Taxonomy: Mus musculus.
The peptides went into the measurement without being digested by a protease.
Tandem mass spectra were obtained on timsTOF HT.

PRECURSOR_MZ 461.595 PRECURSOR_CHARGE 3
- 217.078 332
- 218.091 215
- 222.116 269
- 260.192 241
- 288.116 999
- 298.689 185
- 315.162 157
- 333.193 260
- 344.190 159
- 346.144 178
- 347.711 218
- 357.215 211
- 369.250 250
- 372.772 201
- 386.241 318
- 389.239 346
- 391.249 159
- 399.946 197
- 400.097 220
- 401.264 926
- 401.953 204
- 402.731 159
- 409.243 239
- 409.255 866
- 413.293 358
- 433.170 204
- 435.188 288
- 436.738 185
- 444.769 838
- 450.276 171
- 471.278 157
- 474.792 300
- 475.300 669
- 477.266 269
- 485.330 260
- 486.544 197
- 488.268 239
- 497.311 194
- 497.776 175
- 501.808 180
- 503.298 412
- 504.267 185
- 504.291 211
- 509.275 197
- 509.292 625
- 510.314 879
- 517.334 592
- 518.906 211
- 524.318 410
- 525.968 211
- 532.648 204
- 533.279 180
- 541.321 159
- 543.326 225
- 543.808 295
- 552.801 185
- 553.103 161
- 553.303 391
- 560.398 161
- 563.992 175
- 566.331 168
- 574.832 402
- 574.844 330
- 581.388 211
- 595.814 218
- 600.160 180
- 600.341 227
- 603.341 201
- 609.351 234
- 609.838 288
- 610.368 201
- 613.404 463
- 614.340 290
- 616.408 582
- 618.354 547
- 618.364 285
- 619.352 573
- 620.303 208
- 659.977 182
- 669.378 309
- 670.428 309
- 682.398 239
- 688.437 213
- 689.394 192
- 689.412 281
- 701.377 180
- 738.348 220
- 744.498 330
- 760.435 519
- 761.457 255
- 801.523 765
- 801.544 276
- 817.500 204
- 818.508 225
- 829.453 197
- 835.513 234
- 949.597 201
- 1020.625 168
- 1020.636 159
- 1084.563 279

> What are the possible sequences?
FSEAFGKVKEKL 0.99

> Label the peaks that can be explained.
m/z 260.192: y2
m/z 288.116: SEA internal
m/z 333.193: FGK internal
m/z 346.144: b3-H2O
m/z 357.215: VKE internal
m/z 386.241: KEK internal
m/z 389.239: y3
m/z 401.264: y7^2+
m/z 435.188: b4
m/z 474.792: y8^2+
m/z 497.776: b9^2+
m/z 501.808: y9-NH3^2+
m/z 510.314: y9^2+
m/z 517.334: y4
m/z 566.331: y10-NH3^2+
m/z 574.832: y10^2+
m/z 609.351: y11-H2O^2+
m/z 609.838: y11-NH3^2+
m/z 616.408: y5
m/z 618.354: y11^2+
m/z 744.498: y6
m/z 801.523: y7

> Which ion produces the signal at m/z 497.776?
m/z 497.776 represents b9^2+, namely the first 9 residues (FSEAFGKVK), charge 2+.

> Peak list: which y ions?
y2, y3, y4, y5, y6, y7, y8, y9, y10 and y11.

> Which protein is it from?
Apolipoprotein C-I (Apoc1, P34928), residues 72 to 83.